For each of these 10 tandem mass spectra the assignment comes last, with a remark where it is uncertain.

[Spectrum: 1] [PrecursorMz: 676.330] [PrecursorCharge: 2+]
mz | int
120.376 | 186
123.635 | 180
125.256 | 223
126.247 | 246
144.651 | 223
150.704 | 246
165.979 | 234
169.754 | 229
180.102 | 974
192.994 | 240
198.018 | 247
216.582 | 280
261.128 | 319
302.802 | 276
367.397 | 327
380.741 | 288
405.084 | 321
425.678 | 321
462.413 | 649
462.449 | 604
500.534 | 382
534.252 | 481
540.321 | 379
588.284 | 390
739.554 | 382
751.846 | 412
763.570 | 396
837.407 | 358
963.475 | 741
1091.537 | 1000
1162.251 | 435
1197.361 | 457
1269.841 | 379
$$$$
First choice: IM(ox)QSQTLSDANK
How sure: strong
Could also be: none in contention
Assignments: 261.128 [b2] | 534.252 [y5] | 963.475 [y9] | 1091.537 [y10]

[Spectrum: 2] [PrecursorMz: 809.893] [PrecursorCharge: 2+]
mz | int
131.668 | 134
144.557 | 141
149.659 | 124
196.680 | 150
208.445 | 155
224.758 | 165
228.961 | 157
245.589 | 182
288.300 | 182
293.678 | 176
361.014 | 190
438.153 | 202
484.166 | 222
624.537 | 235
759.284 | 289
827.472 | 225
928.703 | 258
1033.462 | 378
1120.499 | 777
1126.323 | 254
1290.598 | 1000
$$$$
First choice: NTIAVSSGDSVNNGQR
How sure: weak
Could also be: none in contention
Assignments: 1033.462 [y10] | 1120.499 [y11] | 1290.598 [y13]

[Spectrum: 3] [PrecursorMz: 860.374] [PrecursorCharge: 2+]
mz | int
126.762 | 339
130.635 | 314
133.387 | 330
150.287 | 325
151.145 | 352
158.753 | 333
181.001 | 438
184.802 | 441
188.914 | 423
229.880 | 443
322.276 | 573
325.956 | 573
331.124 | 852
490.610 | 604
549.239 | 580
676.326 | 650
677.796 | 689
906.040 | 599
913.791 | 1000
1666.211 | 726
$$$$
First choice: SQDVENENQDESLGR
How sure: weak
Could also be: none in contention
Assignments: 331.124 [b3] | 676.326 [y6]

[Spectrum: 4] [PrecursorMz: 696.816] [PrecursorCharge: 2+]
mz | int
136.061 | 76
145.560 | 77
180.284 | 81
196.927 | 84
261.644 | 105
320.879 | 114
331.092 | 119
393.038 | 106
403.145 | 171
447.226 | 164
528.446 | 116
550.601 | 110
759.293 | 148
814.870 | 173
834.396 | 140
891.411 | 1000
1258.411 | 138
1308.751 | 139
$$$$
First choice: ESDAVGDTGDAISR
How sure: weak
Could also be: none in contention
Assignments: 403.145 [b4] | 834.396 [y8] | 891.411 [y9]

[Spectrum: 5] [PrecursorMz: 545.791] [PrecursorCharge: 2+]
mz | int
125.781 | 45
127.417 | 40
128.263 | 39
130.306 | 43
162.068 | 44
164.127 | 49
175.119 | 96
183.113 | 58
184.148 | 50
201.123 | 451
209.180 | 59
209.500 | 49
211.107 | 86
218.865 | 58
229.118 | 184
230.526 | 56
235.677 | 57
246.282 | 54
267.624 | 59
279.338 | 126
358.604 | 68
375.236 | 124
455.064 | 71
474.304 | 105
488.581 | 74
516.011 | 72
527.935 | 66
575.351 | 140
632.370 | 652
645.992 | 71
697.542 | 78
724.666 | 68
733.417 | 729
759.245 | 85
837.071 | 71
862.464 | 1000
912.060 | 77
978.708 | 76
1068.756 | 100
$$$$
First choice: EVETGTVTVR
How sure: very strong
Could also be: none in contention
Assignments: 175.119 [y1] | 201.123 [a2] | 211.107 [b2-H2O] | 229.118 [b2] | 375.236 [y3] | 474.304 [y4] | 575.351 [y5] | 632.370 [y6] | 733.417 [y7] | 862.464 [y8]

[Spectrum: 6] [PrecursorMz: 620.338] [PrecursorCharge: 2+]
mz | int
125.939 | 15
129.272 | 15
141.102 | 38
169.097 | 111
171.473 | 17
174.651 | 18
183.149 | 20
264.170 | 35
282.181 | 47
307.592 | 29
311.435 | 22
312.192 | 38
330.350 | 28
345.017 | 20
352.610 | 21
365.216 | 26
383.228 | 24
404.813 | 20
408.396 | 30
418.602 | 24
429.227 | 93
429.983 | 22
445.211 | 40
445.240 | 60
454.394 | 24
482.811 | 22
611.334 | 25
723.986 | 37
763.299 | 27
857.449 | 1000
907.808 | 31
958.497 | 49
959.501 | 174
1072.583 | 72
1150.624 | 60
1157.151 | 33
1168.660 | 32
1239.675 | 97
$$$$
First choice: APLTPQQESLR
How sure: strong
Could also be: none in contention
Assignments: 141.102 [a2] | 169.097 [b2] | 264.170 [b3-H2O] | 282.181 [b3] | 312.192 [int PLT] | 365.216 [b4-H2O] | 383.228 [b4] | 429.227 [y7 2+] | 611.334 [precursor-H2O 2+] | 857.449 [y7] | 958.497 [y8] | 1150.624 [y10-H2O] | 1239.675 [precursor]

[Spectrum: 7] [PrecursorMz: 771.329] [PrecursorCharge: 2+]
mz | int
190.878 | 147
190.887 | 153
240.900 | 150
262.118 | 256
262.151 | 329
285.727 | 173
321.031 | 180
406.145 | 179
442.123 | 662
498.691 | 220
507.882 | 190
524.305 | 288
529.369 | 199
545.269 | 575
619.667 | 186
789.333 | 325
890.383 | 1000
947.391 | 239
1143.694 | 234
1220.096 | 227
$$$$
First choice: FNFNETEDAPDSR
How sure: strong
Could also be: none in contention
Assignments: 262.118 [b2] | 262.151 [y2] | 545.269 [y5] | 789.333 [y7] | 890.383 [y8]

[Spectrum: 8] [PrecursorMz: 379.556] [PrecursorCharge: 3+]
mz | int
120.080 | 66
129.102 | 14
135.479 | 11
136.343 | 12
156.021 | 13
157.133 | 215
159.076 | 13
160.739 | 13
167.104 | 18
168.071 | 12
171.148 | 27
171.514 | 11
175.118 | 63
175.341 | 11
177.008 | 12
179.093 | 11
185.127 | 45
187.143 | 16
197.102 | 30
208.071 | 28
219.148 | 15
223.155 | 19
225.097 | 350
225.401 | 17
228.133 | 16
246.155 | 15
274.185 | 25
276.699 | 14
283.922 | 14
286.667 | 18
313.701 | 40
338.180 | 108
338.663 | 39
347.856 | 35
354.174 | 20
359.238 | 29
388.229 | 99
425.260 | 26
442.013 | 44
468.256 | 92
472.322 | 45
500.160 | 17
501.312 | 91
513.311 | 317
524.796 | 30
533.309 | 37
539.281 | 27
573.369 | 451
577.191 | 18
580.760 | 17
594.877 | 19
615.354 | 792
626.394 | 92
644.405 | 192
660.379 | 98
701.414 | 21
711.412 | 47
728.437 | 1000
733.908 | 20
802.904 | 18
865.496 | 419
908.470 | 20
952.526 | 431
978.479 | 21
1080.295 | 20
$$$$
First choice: ALSHINLNVR
How sure: very strong
Could also be: none in contention
Assignments: 157.133 [a2] | 175.118 [y1] | 185.127 [b2] | 197.102 [int SH-CO] | 225.097 [int SH] | 228.133 [int IN] | 274.185 [y2] | 338.180 [int LSH] | 388.229 [y3] | 468.256 [y8-NH3 2+] | 501.312 [y4] | 524.796 [y9-NH3 2+] | 533.309 [y9 2+] | 615.354 [y5] | 711.412 [y6-NH3] | 728.437 [y6] | 865.496 [y7] | 952.526 [y8]

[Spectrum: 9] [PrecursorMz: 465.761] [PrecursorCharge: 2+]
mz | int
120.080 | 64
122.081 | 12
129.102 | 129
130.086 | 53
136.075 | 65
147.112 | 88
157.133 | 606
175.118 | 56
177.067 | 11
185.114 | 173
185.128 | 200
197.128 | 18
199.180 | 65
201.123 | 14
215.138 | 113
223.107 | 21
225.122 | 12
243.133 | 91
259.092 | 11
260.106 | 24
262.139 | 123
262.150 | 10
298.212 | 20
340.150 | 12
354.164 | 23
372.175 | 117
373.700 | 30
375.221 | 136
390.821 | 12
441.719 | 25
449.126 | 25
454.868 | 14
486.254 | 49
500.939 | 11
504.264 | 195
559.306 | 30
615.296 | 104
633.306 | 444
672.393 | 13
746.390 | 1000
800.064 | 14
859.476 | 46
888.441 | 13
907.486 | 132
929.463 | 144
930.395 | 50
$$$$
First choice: ALIEELDK
How sure: very strong
Could also be: none in contention
Assignments: 129.102 [y1-H2O] | 130.086 [y1-NH3] | 147.112 [y1] | 157.133 [a2] | 185.128 [b2] | 215.138 [int IE-CO] | 225.122 [int IE-H2O] | 243.133 [int IE] | 259.092 [int EE] | 262.139 [y2] | 298.212 [b3] | 354.164 [int IEE-H2O] | 372.175 [int IEE] | 373.700 [y6 2+] | 375.221 [y3] | 486.254 [y4-H2O] | 504.264 [y4] | 615.296 [y5-H2O] | 633.306 [y5] | 746.390 [y6] | 859.476 [y7]

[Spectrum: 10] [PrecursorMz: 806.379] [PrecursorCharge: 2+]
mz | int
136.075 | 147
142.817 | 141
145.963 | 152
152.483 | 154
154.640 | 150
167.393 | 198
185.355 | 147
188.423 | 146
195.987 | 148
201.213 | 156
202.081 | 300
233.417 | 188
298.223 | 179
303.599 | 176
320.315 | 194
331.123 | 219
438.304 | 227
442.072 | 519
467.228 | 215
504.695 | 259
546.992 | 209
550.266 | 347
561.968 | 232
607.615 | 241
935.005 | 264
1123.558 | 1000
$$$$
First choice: SNESATDNLLEYQK
How sure: weak
Could also be: none in contention
Assignments: 136.075 [immonium Y] | 202.081 [b2] | 331.123 [b3] | 1123.558 [y9]

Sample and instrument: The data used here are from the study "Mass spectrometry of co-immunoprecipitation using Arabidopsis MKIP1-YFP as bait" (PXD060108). The sample was sourced from Arabidopsis thaliana. The digest was prepared with trypsin. Which instrument? Q Exactive. Charge deconvolution was applied to those fragments whose charge was readable.